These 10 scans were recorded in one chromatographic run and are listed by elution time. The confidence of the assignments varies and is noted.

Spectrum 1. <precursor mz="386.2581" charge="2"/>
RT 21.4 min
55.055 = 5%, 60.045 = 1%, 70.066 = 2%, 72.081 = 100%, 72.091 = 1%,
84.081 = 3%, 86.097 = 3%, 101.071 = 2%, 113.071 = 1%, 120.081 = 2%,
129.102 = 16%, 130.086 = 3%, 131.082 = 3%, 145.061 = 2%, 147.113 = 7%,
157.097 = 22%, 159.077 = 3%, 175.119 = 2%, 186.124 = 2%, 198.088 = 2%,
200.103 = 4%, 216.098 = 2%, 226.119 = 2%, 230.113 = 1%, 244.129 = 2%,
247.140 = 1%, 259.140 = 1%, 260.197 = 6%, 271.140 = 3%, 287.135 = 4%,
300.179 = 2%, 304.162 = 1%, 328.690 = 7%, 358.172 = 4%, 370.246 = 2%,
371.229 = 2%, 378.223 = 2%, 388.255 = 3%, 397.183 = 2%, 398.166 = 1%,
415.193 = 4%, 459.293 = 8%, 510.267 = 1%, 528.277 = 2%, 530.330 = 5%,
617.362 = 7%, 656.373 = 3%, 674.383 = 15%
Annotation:
147.113 y_1 +K
260.197 y_2 +L
388.255 y_3 +Q
459.293 y_4 +A
530.330 y_5 +A
129.102 y_1-H2O
130.086 y_1-NH3
370.246 y_3-H2O
371.229 y_3-NH3
84.081 imm K-NH3
86.097 imm L/I
101.071 imm Q
Candidates, best first: {"KIAAQLK": "80%", "ALKAQLK": "5%"}
The fragments do not clearly separate these candidates.

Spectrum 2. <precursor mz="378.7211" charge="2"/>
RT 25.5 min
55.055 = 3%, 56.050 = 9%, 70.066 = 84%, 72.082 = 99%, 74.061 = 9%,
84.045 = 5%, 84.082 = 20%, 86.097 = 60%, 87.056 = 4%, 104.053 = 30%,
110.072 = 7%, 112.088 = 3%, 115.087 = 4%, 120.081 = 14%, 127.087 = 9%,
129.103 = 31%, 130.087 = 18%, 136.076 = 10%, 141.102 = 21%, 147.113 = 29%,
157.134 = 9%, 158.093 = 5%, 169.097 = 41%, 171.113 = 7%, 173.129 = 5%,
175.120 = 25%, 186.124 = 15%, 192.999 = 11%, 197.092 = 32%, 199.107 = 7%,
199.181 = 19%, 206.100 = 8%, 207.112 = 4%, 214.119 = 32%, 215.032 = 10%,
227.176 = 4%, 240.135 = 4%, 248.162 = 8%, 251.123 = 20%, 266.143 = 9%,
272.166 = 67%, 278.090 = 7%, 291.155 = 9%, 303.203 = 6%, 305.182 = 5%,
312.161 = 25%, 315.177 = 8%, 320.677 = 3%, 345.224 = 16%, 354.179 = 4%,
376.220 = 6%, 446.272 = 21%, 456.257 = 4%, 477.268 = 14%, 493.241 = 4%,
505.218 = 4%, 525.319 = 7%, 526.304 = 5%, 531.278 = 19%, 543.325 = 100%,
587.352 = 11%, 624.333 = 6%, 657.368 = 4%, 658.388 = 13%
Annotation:
175.120 y_1 +R
345.224 y_3 +GI
446.272 y_4 +T
543.325 y_5 +P
272.166 y_5²⁺
657.368 y_6 +N
214.119 b_2 +VN
158.093 y_1-NH3
525.319 y_5-H2O
526.304 y_5-NH3
320.677 y_6-NH3²⁺
197.092 b_2-NH3
186.124 a_2
171.113 internal GI
199.107 internal PT
70.066 imm P
72.082 imm V
74.061 imm T
86.097 imm L/I
87.056 imm N
112.088 imm R-NH3
Candidates, best first: {"VNPTGIR": "98%"}

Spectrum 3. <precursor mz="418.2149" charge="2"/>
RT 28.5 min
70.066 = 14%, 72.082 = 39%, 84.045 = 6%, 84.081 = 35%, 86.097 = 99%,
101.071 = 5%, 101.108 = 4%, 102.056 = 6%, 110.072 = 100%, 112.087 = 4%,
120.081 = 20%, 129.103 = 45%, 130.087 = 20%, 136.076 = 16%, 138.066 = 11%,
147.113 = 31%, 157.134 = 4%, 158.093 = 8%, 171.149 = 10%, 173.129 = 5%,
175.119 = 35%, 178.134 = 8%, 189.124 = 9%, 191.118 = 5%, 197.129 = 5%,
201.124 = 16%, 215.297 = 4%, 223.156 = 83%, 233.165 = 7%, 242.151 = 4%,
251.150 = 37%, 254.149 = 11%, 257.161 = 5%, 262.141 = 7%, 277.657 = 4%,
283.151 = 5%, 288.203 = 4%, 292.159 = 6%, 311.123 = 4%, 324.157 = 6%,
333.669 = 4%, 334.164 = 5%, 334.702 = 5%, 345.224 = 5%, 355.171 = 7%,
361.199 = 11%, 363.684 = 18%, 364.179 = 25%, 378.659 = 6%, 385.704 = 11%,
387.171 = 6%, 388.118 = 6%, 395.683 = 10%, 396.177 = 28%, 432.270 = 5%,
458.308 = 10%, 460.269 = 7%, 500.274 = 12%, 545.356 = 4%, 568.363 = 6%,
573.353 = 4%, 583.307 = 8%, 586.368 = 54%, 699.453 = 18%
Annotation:
189.124 y_2 +LG
500.274 b_4
324.157 b_5²⁺ +M[+15.9949]
583.307 b_5-CH4SO
101.108 a_1
84.045 imm E-H2O
84.081 imm K-NH3
86.097 imm L/I
102.056 imm E
Candidates, best first: {"KIEEM[+15.9949]LG": "85%"}
Further peaks fit a co-eluting peptide: HIQLAVR (2+), giving y_1 175.119, b_2 251.150, y_3 345.224, y_4 458.308, y_5 586.368, y_6 699.453

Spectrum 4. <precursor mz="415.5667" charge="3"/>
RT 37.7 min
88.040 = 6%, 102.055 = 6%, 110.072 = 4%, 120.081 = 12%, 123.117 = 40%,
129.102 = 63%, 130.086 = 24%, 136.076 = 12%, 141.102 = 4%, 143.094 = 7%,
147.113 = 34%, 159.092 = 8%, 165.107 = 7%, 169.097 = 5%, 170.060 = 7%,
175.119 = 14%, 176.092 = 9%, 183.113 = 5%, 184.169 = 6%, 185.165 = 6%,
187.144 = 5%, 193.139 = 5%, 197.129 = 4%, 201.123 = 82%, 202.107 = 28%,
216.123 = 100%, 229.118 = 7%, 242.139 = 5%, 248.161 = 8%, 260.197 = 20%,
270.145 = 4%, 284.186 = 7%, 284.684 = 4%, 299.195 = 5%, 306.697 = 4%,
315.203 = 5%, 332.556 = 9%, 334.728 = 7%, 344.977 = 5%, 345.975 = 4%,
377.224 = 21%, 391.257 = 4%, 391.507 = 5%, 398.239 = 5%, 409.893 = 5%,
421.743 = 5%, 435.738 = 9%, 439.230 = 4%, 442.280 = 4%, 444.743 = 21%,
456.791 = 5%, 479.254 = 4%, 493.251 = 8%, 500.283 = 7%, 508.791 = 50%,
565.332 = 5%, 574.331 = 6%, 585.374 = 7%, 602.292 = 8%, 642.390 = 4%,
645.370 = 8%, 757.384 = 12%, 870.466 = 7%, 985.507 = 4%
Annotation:
147.113 y_1 +K
444.743 y_7²⁺
201.123 b_2 +VT
757.384 b_7
129.102 y_1-H2O
130.086 y_1-NH3
870.466 y_7-H2O
435.738 y_7-H2O²⁺
183.113 b_2-H2O
409.893 prec-NH3³⁺
88.040 imm D
102.055 imm E
Candidates, best first: {"VTGVDREVIEK": "80%", "VTGVDREVEIK": "5%"}
These differ by one swap of neighbours.

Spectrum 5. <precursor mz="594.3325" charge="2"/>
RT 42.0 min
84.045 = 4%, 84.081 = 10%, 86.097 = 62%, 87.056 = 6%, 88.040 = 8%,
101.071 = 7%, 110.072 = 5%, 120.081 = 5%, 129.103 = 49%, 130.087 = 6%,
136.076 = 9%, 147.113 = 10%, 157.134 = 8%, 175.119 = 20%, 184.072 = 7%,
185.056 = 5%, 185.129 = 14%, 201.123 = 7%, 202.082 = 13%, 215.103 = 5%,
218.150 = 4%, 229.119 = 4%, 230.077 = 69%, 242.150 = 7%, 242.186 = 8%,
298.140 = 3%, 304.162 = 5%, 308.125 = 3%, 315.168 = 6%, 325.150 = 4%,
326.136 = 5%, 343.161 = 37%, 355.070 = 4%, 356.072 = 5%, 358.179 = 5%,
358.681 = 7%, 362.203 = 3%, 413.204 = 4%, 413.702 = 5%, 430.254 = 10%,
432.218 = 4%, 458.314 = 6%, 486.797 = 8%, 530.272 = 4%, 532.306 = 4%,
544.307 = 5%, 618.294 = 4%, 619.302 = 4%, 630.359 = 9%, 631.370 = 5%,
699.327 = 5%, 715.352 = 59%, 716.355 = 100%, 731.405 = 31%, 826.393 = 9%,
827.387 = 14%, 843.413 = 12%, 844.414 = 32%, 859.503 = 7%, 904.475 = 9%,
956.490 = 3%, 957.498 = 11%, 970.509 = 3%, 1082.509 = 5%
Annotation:
147.113 y_1 +K
362.203 y_3 +SQ
532.306 y_5 +VA
631.370 y_6 +V
904.475 y_9 +GDT
185.129 b_2 +LA
129.103 y_1-H2O
130.087 y_1-NH3
157.134 a_2
84.045 imm Q-NH3
84.081 imm K-NH3
86.097 imm L/I
88.040 imm D
101.071 imm Q
Candidates, best first: {"LAVGDTVVASQK": "98%"}

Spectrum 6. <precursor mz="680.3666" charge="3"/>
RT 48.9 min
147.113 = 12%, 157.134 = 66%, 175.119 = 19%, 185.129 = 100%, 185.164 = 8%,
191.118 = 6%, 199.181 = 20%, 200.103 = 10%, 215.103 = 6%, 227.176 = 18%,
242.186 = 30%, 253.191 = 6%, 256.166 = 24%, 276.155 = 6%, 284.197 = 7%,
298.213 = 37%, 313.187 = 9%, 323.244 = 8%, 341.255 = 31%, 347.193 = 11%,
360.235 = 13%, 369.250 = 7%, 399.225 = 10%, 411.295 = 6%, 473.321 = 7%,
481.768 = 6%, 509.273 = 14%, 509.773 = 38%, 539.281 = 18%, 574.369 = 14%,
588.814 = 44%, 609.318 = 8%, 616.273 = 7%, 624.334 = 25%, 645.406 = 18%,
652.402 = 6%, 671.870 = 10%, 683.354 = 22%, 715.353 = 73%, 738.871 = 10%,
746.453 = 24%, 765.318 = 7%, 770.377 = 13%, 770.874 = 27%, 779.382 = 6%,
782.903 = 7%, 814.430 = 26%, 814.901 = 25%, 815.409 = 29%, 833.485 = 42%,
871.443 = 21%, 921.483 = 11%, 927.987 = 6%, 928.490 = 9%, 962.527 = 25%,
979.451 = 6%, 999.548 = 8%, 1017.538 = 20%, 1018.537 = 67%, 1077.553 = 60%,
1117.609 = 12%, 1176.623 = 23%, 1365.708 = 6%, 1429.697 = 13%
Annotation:
147.113 y_1 +K
276.155 y_2 +E
347.193 y_3 +A
814.430 y_7
999.548 y_9 +GK
609.318 y_11²⁺ +M[+15.9949]A
1429.697 y_13 +PD
715.353 y_13²⁺
779.382 y_14²⁺ +Q
814.901 y_15²⁺ +A
871.443 y_16²⁺ +L
927.987 y_17²⁺ +I
185.129 b_2 +AI
298.213 b_3 +I
411.295 b_4 +L
1365.708 y_13-CH4SO
683.354 y_13-CH4SO²⁺
770.377 y_14-H2O²⁺
770.874 y_14-NH3²⁺
782.903 y_15-CH4SO²⁺
157.134 a_2
313.187 internal LAQ
539.281 internal PEQIA
616.273 internal PDM[+15.9949]AGK
815.409 y_15²⁺ isotope
928.490 y_17²⁺ isotope
Candidates, best first: {"AIILAQPDM[+15.9949]AGKPEQIAEK": "99%"}

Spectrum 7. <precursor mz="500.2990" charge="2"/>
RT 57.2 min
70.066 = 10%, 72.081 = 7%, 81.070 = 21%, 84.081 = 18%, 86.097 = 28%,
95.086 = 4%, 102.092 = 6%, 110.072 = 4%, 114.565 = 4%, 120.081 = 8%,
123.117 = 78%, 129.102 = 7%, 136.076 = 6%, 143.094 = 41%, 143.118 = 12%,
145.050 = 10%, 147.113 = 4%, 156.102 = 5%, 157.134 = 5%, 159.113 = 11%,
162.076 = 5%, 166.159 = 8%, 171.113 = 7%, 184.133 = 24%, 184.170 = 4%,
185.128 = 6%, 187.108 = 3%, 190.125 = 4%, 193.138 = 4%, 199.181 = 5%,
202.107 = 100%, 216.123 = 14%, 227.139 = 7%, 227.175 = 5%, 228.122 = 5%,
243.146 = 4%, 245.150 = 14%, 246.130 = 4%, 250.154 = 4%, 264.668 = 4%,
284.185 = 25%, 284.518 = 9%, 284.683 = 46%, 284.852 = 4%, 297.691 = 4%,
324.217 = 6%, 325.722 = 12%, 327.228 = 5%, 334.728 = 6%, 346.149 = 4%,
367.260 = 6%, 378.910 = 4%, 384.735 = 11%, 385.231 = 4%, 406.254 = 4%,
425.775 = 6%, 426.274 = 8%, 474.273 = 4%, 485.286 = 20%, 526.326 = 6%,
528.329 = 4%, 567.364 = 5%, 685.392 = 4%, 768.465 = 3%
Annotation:
147.113 y_1 +K
474.273 y_4 +PVM
171.113 b_2 +AV
526.326 b_5 +LLE
129.102 y_1-H2O
143.118 a_2
70.066 imm P
72.081 imm V
84.081 imm K-NH3
86.097 imm L/I
Candidates, best first: {"AVLLEPVMK": "90%"}

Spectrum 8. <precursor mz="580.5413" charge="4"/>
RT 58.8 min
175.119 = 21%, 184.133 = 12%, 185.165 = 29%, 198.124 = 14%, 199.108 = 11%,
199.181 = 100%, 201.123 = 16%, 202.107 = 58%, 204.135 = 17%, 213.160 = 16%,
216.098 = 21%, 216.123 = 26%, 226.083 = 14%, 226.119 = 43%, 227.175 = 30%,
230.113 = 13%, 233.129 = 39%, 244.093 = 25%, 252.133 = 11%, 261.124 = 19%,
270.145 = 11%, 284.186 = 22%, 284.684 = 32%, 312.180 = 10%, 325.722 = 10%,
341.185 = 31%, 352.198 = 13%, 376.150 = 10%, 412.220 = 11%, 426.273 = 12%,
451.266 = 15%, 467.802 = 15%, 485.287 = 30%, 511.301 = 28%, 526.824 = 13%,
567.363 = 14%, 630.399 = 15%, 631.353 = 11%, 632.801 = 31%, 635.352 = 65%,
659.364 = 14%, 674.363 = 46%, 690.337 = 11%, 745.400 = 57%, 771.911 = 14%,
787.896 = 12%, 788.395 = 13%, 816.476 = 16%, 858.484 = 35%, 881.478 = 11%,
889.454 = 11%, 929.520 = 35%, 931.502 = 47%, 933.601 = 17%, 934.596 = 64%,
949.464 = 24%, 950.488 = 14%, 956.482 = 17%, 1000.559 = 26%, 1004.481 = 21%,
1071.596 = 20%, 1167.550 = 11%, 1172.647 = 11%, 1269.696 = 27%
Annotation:
175.119 y_1 +R
312.180 y_2 +H
659.364 y_5 +AYI
889.454 y_7 +TE
1004.481 y_8 +D
1167.550 y_9 +Y
632.801 y_10²⁺ +P
352.198 b_3 +ITH
451.266 b_4 +V
956.482 b_8
Candidates, best first: {"ITHVINYDVPYDTEAYIHR": "90%"}
Further peaks fit a co-eluting peptide: IINEPTAAALAYGLHGK (3+), giving y_2 204.135, b_2 227.175, y_5 511.301, y_6 674.363, y_7 745.400, y_8 858.484, b_9 881.478, y_9 929.520, y_10 1000.559, y_11 1071.596, y_12 1172.647, y_13 1269.696

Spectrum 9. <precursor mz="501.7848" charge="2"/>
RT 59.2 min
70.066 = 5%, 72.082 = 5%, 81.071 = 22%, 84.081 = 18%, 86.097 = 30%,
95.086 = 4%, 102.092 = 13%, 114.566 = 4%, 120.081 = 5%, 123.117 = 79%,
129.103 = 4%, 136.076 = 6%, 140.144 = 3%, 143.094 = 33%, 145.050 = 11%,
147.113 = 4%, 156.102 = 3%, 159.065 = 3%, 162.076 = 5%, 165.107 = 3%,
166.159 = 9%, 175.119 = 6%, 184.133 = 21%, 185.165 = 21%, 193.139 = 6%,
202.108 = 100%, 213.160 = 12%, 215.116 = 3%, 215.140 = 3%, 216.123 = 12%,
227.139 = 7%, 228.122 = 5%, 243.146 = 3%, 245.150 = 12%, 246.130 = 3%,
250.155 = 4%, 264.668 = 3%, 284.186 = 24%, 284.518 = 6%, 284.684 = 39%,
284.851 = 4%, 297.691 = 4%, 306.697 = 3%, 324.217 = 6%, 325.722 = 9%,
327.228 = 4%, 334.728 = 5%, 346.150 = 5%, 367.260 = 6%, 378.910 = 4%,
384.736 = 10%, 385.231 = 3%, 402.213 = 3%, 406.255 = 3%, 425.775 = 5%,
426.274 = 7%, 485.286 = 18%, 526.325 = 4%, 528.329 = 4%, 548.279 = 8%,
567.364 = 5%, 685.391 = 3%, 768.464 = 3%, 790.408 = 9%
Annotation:
175.119 y_1 +R
548.279 y_4 +PFE
790.408 y_6 +LE
213.160 b_2 +IV
185.165 a_2
70.066 imm P
72.082 imm V
86.097 imm L/I
120.081 imm F
Candidates, best first: {"IVLEPFER": "80%"}

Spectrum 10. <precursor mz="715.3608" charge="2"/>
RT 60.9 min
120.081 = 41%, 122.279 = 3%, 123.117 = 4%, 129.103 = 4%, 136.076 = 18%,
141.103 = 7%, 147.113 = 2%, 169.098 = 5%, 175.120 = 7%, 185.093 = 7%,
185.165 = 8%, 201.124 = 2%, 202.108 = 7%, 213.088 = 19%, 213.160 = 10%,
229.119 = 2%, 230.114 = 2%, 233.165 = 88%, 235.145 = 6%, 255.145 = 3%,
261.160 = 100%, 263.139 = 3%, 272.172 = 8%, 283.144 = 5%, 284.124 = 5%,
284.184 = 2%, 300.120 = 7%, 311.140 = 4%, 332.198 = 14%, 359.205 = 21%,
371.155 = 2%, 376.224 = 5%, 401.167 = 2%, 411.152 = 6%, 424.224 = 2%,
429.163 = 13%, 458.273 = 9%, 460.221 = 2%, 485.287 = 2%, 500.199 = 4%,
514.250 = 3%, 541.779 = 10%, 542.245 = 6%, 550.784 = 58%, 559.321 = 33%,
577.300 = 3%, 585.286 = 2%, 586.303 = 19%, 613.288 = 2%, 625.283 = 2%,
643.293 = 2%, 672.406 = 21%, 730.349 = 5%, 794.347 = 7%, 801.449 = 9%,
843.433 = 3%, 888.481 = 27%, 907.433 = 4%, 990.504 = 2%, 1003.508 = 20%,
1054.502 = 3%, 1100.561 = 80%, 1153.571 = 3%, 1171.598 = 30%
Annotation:
175.120 y_1 +R
794.347 y_7
907.433 y_8 +I
1054.502 y_9 +F
213.160 b_2 +VL
376.224 b_3 +Y
730.349 y_7-CH4SO
843.433 y_8-CH4SO
990.504 y_9-CH4SO
1153.571 y_10-CH4SO
185.165 a_2
120.081 imm F
136.076 imm Y
Candidates, best first: {"VLYFIGEQM[+15.9949]ASR": "90%"}

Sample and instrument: Digestion: trypsin. The measurements used Q Exactive HF-X as the mass spectrometer and HCD for fragmentation.